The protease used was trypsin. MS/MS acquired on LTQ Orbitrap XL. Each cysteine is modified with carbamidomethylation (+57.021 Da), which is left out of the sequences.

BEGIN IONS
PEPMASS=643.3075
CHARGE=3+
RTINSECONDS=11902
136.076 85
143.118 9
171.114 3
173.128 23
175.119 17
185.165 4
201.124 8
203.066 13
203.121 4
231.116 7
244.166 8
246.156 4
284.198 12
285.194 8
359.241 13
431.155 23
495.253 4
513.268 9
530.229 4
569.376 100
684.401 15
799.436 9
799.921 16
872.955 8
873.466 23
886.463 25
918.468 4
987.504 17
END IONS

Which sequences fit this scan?
EGFDVMVYTSDDPIIAR (very strong)

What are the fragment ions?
[(136.076, "immonium Y"), (175.119, "y1"), (203.066, "int SD"), (203.121, "int VM-CO"), (231.116, "int VM"), (246.156, "y2"), (285.194, "y5²⁺"), (359.241, "y3"), (431.155, "b4-H2O"), (530.229, "b5-H2O"), (569.376, "y5"), (684.401, "y6"), (799.436, "y7"), (886.463, "y8"), (987.504, "y9")]

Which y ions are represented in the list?
y1, y2, y3, y5, y6, y7, y8 and y9.